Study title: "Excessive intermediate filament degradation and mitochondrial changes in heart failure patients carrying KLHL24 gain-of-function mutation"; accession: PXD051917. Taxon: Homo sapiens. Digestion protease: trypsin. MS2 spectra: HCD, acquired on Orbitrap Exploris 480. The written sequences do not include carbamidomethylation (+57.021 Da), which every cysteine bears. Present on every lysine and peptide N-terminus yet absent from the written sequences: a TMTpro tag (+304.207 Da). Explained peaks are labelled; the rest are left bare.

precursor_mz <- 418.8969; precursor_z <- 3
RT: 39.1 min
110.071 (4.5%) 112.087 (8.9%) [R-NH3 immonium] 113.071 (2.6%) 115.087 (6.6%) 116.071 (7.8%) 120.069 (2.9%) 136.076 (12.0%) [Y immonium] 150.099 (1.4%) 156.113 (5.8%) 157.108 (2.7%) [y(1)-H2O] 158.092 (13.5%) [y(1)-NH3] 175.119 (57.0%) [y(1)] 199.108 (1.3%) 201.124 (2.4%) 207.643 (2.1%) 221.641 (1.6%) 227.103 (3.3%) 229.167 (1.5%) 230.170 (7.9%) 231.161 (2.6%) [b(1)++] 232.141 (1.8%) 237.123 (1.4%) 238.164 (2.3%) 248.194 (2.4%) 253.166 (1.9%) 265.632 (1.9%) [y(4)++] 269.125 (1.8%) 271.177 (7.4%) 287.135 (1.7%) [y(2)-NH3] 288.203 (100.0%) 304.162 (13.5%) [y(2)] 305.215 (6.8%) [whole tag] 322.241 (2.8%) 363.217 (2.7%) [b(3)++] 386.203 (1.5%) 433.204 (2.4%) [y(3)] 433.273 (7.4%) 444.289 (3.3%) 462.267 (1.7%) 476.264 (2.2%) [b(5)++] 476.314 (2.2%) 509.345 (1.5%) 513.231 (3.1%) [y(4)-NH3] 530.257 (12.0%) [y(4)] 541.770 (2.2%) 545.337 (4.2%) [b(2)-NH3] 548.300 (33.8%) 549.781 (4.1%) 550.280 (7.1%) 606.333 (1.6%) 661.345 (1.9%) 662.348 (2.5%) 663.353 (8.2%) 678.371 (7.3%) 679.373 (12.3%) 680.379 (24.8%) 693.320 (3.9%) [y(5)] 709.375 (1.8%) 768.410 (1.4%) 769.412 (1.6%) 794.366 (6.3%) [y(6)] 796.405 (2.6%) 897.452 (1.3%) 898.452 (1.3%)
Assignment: RTYPEER [99%]
Modifications: only the fixed ones
Formula: C48[13C]7H88N14[15N]2O17
Error: -0.0 ppm
Intensity explained: 34%
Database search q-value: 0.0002
Source protein: YLP motif-containing protein 1 (YLPM1, P49750)
Protein's organism: Homo sapiens
Measured neutral mass: 1253.669 Da
Order taken from the database: none